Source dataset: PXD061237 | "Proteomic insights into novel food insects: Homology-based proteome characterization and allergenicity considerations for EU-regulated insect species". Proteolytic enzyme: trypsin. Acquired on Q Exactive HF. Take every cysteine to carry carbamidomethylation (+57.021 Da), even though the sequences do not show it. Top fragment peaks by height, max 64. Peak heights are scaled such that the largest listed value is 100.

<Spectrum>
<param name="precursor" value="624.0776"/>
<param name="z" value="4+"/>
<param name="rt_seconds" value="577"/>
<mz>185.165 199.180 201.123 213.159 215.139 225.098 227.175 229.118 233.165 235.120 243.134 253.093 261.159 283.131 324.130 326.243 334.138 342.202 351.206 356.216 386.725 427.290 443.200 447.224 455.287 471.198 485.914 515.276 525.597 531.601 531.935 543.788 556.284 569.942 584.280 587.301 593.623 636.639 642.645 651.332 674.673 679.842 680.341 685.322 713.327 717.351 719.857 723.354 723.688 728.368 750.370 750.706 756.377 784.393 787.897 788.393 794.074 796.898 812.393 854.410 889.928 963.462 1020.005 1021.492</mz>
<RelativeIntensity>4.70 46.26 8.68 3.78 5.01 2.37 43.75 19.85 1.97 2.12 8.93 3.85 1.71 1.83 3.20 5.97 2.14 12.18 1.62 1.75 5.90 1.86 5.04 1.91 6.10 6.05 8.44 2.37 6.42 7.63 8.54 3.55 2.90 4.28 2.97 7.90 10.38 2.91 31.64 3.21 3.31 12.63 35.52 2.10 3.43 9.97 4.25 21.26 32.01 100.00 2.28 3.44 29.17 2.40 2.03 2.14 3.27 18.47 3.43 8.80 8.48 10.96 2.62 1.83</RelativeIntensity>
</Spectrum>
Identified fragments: 351.206 (y8²⁺); 386.725 (y9²⁺ +A); 515.276 (y12²⁺ +GAE); 543.788 (y13²⁺ +G); 587.301 (y14²⁺ +S); 651.332 (y15²⁺ +Q); 679.842 (y16²⁺ +G); 728.368 (y17²⁺ +P); 485.914 (y17³⁺); 531.601 (y18³⁺ +H); 854.410 (y19²⁺ +D); 569.942 (y19³⁺); 889.928 (y20²⁺ +A); 593.623 (y20³⁺); 963.462 (y21²⁺ +F); 642.645 (y21³⁺); 1020.005 (y22²⁺ +I); 680.341 (y22³⁺); 723.354 (y23³⁺ +E); 756.377 (y24³⁺ +V); 794.074 (y25³⁺ +L); 227.175 (b2 +LL); 326.243 (b3 +V); 455.287 (b4 +E); 719.857 (y17-NH3²⁺); 787.897 (b16-H2O²⁺); 788.393 (b16-NH3²⁺); 199.180 (a2); 427.290 (a4); 185.165 (int. LV-CO); 201.123 (int. VE-CO); 213.159 (int. LV); 215.139 (int. EI-CO); 225.098 (int. DH-CO); 229.118 (int. VE); 233.165 (int. IF-CO); 235.120 (int. HP); 243.134 (int. EI); 253.093 (int. DH); 261.159 (int. IF); 324.130 (int. ADH); 334.138 (int. FAD); 342.202 (int. LVE); 447.224 (int. IFAD); 471.198 (int. FADH); 531.935 (y18³⁺ isotope); 723.688 (y23³⁺ isotope)
Likeliest peptide: LLVEIFADHPGQSGGAEAAGGGK(+42.05)GGR (prob. 0.80)